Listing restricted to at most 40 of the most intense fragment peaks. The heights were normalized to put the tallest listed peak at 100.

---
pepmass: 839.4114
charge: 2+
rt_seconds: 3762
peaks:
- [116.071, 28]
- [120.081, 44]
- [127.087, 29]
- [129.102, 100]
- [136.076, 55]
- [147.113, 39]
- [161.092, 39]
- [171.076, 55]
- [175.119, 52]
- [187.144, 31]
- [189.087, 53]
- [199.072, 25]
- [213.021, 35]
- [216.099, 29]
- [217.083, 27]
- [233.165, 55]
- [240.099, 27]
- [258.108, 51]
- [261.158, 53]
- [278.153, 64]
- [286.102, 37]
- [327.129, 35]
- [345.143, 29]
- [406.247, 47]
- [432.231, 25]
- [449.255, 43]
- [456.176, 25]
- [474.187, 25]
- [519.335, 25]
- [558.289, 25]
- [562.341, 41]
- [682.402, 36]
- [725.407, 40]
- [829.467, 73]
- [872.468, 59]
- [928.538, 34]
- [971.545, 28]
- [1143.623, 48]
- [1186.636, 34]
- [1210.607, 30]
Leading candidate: STSSESQVFYLK[Carbamyl]MK
Chance of being right: 0.90
Modifications: carbamylation on K12; Elemental formula: C73H116N18O25S; Monoisotopic mass: 1676.8080 Da; Share of listed intensity explained: 55%; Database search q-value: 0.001; Protein match: 14-3-3 domain-containing protein (DPMN_189858, A0A9D4IB75); Position in protein: 116-129; Measured neutral mass: 1676.808 Da
Fragment annotation: y(1) 147.113, y(2) 278.153, y(3) 449.255, y(4) 562.341, y(5) 725.407, y(6) 872.468, y(7) 971.545, y(9) 1186.636, b(2) 189.087, y(1)-H2O 129.102, y(3)-NH3 432.231, b(2)-H2O 171.076, b(3)-H2O 258.108, b(4)-H2O 345.143, b(5)-H2O 474.187, a(2) 161.092, SE-H2O internal 199.072, SQ internal 216.099, SE internal 217.083, imm. F 120.081, imm. Y 136.076

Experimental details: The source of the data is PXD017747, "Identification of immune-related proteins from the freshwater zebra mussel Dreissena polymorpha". The sample was sourced from Dreissena polymorpha. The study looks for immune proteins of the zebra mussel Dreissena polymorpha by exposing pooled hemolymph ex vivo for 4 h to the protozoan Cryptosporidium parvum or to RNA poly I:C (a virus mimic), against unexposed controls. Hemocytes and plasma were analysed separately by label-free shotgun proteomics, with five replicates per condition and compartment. The sample was digested using trypsin. Mass spectrometer: Q Exactive HF.